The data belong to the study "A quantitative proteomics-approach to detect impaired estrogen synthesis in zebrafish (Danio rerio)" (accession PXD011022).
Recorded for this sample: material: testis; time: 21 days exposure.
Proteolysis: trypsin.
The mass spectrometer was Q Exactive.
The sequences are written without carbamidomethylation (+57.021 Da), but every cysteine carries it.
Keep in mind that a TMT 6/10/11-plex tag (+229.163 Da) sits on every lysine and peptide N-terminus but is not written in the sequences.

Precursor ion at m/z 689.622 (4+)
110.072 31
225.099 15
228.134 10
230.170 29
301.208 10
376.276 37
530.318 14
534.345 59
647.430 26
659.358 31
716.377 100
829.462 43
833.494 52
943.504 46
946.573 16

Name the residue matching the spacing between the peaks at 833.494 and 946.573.
Gap 113.079: leucine or isoleucine (L/I), residue mass 113.084.

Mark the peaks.
376.276  y1 +K
534.345  y3 +GT
647.430  y4 +I
833.494  y6 +GE
946.573  y7 +L
301.208  b1 +A
530.318  b3 +QT
659.358  b4 +E
716.377  b5 +G
829.462  b6 +L
943.504  b7 +N
225.099  SH internal
228.134  LN internal
110.072  imm H
230.170  cleaved tag

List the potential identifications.
- AQTEGLNISEEALSHLGEIGTK [99%]